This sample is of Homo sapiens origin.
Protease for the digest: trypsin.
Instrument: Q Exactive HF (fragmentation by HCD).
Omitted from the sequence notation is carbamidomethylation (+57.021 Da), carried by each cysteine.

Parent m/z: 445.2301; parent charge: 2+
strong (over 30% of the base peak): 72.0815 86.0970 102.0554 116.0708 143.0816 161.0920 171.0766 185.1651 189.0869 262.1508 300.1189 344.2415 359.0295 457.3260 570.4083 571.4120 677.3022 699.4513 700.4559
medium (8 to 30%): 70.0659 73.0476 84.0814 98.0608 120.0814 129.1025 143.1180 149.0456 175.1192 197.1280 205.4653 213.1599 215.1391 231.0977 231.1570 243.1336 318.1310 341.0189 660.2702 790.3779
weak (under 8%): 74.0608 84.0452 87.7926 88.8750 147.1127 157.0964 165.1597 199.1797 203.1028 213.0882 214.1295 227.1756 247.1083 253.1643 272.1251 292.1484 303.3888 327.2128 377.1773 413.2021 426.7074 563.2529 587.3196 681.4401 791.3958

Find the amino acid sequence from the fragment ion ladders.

Precursor m/z = 445.2301, charge = 2+, neutral mass = 888.446 Da.

y ions, from the C-terminus, starting at water plus a proton (19.018):
y1 175.1192: +156.1014 = R
y2 262.1508: +87.0316 = S
y3 377.1773: +115.0265 = D
y4 563.2529: +186.0756 = W
y5 677.3022: +114.0493 = N
y6 790.3779: +113.0757 = L/I
Beyond the last y ion, up to the whole peptide (MH+): 99.08 = V

The peptide VLNWDSR is the match, with a theoretical mass of 888.445 Da. The steps do not tell L from I, so the letters chosen there are not shown by the ladders.

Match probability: 0.99
Identified fragments:
m/z 175.1192: y1
m/z 262.1508: y2
m/z 377.1773: y3
m/z 563.2529: y4
m/z 677.3022: y5
m/z 790.3779: y6
m/z 213.1599: b2
m/z 660.2702: y5-NH3
m/z 185.1651: a2
m/z 72.0815: immonium V
m/z 86.0970: immonium L/I